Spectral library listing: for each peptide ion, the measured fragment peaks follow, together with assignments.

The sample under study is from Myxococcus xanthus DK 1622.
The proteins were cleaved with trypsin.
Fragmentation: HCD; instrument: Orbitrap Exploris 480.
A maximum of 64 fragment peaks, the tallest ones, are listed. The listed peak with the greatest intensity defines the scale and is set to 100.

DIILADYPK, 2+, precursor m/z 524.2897
251.101; 3.4
251.151; 4.9
261.159; 4.4
262.118; 8.7
264.176; 3.2
283.144; 6.1
286.177; 3.7
287.180; 5.7
290.128; 3.2
300.156; 15.5 <int(LAD)>
308.172; 4.7
311.139; 7.8
331.210; 5.0
332.148; 3.4
342.202; 18.9 <b3>
359.213; 3.1
407.229; 29.8 <y3>
413.248; 5.1
433.973; 3.6
435.224; 5.6
460.246; 3.8
463.219; 5.2 <int(LADY)>
468.271; 4.1
487.303; 3.5
510.184; 3.0
514.801; 7.2
518.605; 6.5
518.936; 3.7
522.256; 10.8 <y4>
543.289; 3.8
548.309; 5.1
561.326; 4.3
576.304; 6.2
592.349; 5.5
593.293; 72.9 <y5>
602.359; 3.2
607.320; 3.2
616.340; 5.4
632.352; 6.5
651.321; 3.2
661.347; 3.3
671.340; 3.4
672.363; 4.1
672.844; 3.6
673.365; 13.1
679.380; 6.5
688.358; 3.7
706.218; 3.3
706.377; 100.0 <y6>
717.432; 3.7
718.372; 4.5
723.459; 4.1
731.403; 23.7
759.406; 4.4
772.387; 3.7
786.443; 9.0
788.427; 5.2
819.463; 86.9 <y7>
821.445; 3.0
848.452; 4.1
862.451; 5.0
876.430; 3.1
917.478; 7.3
918.470; 3.4
Conf.: 0.99

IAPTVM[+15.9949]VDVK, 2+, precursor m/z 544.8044
251.104; 2.8
279.097; 2.2
280.167; 2.5 <int(PTV-H2O)>
298.177; 2.3 <int(PTV)>
328.216; 3.4
353.218; 2.1
420.745; 9.0 <y8-CH4SO++>
443.739; 3.7 <y8-H2O++>
445.212; 3.5 <int(PTVM[+15.9949])>
452.744; 100.0 <y8++>
460.280; 2.9 <y4>
461.206; 3.3 <int(VM[+15.9949]VD)>
487.253; 3.4
488.266; 4.4 <y9++>
488.587; 3.0
507.744; 3.8
527.246; 3.2
532.274; 2.1
533.287; 4.0
535.290; 3.5
536.280; 2.2
562.265; 2.3
574.304; 2.1
593.300; 3.4
595.312; 3.9
607.310; 6.4 <y5>
618.312; 3.9
619.646; 2.5
625.647; 16.0
625.985; 6.5
639.346; 3.6
641.299; 2.5
642.383; 3.8 <y6-CH4SO>
644.329; 2.9
655.423; 9.7
659.307; 27.6 <int(PTVM[+15.9949]VD)>
661.345; 4.6
662.348; 5.1
702.865; 2.8
706.380; 14.4 <y6>
712.344; 2.3
730.362; 2.5
731.389; 3.3
734.370; 3.8
735.372; 5.0
743.439; 5.2
758.386; 3.7
767.386; 3.1
789.366; 3.0
807.429; 16.6 <y7>
817.411; 5.0
840.486; 12.5 <y8-CH4SO>
841.478; 4.8
842.443; 2.2
857.483; 5.1
860.459; 4.5
861.447; 2.4
876.449; 3.5
886.463; 5.6 <y8-H2O>
902.436; 3.8
904.482; 29.9 <y8>
915.466; 3.3
958.530; 3.4
975.500; 5.3
Conf.: 0.99

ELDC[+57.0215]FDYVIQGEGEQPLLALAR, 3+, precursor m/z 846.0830
280.165; 24.9
283.139; 5.8
298.176; 42.3
315.130; 7.6 <int(QGE)>
359.241; 9.5 <y3>
369.252; 18.4 <int(LALA)>
377.254; 11.5 <y7++>
397.243; 27.4
430.278; 16.2 <y4>
432.280; 7.1
519.295; 8.4
543.367; 13.9 <y5>
590.332; 17.9 <y11-NH3++>
605.264; 5.9
607.321; 8.0
626.305; 17.5
634.370; 8.5
648.299; 8.1
653.879; 7.2
656.450; 5.8 <y6>
661.846; 5.6
689.405; 14.7
691.372; 5.5 <y13++>
726.365; 9.4
753.497; 81.7 <y7>
762.278; 5.9 <b6-H2O>
802.497; 7.3
803.455; 6.1
818.453; 15.7
827.472; 6.8
831.437; 8.2
866.944; 12.7
869.415; 6.7
877.432; 8.0
881.564; 23.3 <y8>
917.514; 26.2
918.530; 6.4
923.989; 6.8
943.338; 13.3 <b7>
964.467; 11.3
966.995; 38.5
1010.625; 7.6
1016.534; 21.9
1030.584; 6.1
1035.502; 12.9
1042.425; 20.2 <b8>
1050.583; 5.6 <y10-NH3>
1051.460; 5.5
1067.614; 25.9 <y10>
1081.070; 15.0
1087.615; 18.6
1147.078; 6.9
1148.596; 6.2
1155.510; 7.3 <b9>
1186.637; 8.6
1188.669; 19.8
1251.605; 18.7
1253.678; 27.7 <y12>
1295.583; 100.0
1350.687; 9.7
1381.751; 6.5 <y13>
1382.756; 8.2 <y13 isotope>
1394.658; 9.4
1493.744; 5.6
Conf.: 0.99